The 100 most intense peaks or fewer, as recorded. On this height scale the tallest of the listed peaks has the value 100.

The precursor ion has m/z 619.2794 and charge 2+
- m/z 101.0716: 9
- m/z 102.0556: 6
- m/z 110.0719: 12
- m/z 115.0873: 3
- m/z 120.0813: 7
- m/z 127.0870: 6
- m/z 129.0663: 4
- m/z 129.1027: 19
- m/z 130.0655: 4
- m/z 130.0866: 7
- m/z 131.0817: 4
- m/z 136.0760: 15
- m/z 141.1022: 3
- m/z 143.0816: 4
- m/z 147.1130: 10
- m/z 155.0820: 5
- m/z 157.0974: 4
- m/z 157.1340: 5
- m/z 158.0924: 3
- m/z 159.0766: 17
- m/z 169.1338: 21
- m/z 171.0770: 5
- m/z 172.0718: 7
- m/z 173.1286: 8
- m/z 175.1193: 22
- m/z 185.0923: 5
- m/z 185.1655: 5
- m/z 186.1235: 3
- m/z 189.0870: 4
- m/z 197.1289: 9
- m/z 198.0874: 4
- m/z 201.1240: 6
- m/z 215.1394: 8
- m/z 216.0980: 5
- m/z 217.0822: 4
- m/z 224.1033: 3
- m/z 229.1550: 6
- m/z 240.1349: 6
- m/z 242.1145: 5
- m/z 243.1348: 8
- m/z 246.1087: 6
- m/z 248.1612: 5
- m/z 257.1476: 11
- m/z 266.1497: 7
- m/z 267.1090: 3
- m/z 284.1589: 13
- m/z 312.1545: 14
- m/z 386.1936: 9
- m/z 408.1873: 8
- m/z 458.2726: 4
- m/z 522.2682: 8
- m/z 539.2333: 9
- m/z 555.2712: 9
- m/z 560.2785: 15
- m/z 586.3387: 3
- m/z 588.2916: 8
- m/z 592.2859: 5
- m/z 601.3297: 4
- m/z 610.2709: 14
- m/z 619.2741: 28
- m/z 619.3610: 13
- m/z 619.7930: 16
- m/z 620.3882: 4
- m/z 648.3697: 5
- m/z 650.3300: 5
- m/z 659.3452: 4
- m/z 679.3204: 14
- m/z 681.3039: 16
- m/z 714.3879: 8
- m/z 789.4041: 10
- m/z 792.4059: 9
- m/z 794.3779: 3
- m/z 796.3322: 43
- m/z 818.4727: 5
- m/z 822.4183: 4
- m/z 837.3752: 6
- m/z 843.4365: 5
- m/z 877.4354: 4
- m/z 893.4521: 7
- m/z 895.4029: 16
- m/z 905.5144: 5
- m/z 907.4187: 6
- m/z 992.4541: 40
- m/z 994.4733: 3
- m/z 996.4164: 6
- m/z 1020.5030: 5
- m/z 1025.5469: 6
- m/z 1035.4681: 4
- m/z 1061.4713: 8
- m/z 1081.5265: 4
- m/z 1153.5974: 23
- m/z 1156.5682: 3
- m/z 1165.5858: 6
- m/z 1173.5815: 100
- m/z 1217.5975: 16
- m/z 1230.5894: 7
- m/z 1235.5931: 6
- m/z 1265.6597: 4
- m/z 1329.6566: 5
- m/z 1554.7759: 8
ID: TGSPVDAAMC(cam)TK
How sure: 0.99
Formula: C49H84N14O19S2; Calculated mass: 1236.5479 Da; Precursor mass error: -2.9 ppm; Cleavages seen: 10 of 11; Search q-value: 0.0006; Protein's organism: Trypanosoma brucei; Measured neutral mass: 1236.544 Da
Annotated peaks:
129.1027: y1-H2O
130.0866: y1-NH3
131.0817: a2
147.1130: y1
159.0766: b2
224.1033: int GSP-H2O
242.1145: int GSP
246.1087: b3
248.1612: y2
266.1497: int SPV-H2O
284.1589: int SPV
312.1545: int PVD
408.1873: y3
539.2333: y4
610.2709: y5
681.3039: y6
796.3322: y7
895.4029: y8
992.4541: y9
1061.4713: y10-H2O

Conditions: The biological material was derived from Trypanosoma brucei. The sample: material: cells; time: bloodstream form. Proteins were proteolysed with trypsin. Spectra were acquired on Q Exactive. Peaks come from MaxQuant's processed lists, in which most multiply charged fragments are given as 1+.